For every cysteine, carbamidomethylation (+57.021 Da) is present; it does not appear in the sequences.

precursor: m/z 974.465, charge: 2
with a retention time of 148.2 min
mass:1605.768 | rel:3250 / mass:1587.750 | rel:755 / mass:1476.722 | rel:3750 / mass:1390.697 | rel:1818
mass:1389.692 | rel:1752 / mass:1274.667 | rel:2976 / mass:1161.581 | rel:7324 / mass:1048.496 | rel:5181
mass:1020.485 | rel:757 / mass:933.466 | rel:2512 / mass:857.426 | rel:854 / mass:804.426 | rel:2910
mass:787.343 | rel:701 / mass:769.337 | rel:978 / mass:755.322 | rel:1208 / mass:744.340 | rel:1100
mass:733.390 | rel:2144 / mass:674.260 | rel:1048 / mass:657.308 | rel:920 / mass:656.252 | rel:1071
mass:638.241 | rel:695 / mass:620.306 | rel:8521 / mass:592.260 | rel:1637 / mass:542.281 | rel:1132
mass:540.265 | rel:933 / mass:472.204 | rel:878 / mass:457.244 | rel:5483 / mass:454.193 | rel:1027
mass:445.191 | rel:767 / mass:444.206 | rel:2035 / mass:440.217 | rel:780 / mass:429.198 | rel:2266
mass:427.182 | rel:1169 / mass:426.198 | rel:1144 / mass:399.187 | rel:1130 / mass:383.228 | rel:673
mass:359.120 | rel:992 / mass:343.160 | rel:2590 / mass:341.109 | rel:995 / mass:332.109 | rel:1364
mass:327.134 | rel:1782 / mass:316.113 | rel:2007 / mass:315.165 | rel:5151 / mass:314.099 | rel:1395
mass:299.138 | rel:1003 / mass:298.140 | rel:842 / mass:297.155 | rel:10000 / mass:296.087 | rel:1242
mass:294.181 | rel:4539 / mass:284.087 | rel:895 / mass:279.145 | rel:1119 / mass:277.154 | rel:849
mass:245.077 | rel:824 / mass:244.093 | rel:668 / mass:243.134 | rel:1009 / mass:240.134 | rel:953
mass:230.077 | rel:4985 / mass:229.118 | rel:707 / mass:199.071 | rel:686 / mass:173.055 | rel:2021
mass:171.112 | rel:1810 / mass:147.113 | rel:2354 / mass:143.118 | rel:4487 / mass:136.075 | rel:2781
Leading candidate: GDGIESDIIDEAIYYFK, probability 0.99
Protein match: Actin-related protein 2/3 complex subunit 3 (A0A8C4ELB3); Position in protein: 34-50; Taxon: Dicentrarchus labrax; Measured neutral mass: 1946.915 Da; Order taken from the database: G1-D2
Ions assigned: [(147.11, "y1 +K"), (294.18, "y2 +F"), (457.24, "y3 +Y"), (620.31, "y4 +Y"), (733.39, "y5 +I"), (804.43, "y6 +A"), (933.47, "y7 +E"), (1048.50, "y8 +D"), (1161.58, "y9 +I"), (1274.67, "y10 +I"), (1389.69, "y11 +D"), (1476.72, "y12 +S"), (1605.77, "y13 +E"), (173.06, "b2 +GD"), (230.08, "b3 +G"), (343.16, "b4 +I"), (472.20, "b5 +E"), (674.26, "b7 +SD"), (787.34, "b8 +I"), (277.15, "y2-NH3"), (440.22, "y3-NH3"), (1587.75, "y13-H2O"), (454.19, "b5-H2O"), (656.25, "b7-H2O"), (769.34, "b8-H2O"), (315.17, "a4"), (444.21, "a5"), (143.12, "int GI-CO"), (171.11, "int GI"), (229.12, "int DI"), (243.13, "int IE"), (245.08, "int DE"), (299.14, "int YY-CO"), (314.10, "int ESD-H2O"), (316.11, "int DEA"), (327.13, "int YY"), (332.11, "int ESD"), (429.20, "int IDEA"), (445.19, "int IESD"), (136.08, "immonium Y"), (1390.70, "y11 isotope")]

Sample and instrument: The sample was obtained from Dicentrarchus labrax. Experimental condition: material: liver; time: 85 days of feeding. Proteolysis: trypsin. Recorded on Q Exactive.